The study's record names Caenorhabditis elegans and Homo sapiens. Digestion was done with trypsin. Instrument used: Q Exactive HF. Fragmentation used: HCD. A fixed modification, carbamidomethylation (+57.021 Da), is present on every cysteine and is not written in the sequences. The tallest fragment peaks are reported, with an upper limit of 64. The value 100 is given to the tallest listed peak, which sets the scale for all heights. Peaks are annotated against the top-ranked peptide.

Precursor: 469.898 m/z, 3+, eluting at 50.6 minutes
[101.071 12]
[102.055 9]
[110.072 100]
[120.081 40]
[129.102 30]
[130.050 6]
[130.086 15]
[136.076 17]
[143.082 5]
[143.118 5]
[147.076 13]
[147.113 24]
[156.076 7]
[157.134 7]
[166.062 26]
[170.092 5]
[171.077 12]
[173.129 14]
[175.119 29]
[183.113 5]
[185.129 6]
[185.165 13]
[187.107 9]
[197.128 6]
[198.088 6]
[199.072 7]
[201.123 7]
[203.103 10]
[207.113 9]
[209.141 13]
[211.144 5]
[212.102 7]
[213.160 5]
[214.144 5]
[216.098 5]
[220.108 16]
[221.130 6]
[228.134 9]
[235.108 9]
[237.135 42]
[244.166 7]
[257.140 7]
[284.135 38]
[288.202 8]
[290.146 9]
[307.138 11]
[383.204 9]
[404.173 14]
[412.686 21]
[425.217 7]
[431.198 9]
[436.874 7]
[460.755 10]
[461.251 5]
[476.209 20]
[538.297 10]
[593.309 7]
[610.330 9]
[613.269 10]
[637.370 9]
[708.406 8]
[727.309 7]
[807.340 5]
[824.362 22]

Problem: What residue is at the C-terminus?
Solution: Arginine, R.

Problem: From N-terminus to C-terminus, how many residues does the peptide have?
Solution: Its length is 12 residues.

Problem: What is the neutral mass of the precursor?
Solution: 1406.672 Da [(m/z − 1.00728) × 3].

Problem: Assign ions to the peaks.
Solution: 110.072 immonium H; 237.135 b2; 120.081 immonium F; 175.119 y1; 824.362 y7; 412.686 y7^2; 476.209 y4; 404.173 y7-NH3^2; 173.129 SL-CO internal; 209.141 a2; 307.138 y5^2; 613.269 y5; 102.055 immonium E; 290.146 y2; 207.113 FS-CO internal; 235.108 FS internal; 436.874 y11^3; 727.309 y6; 201.123 SL internal; 212.102 PN internal; 183.113 SL-H2O internal; 211.144 LP internal; 807.340 y7-NH3

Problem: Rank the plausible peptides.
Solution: VHFSLPNHGEDR
How sure: very high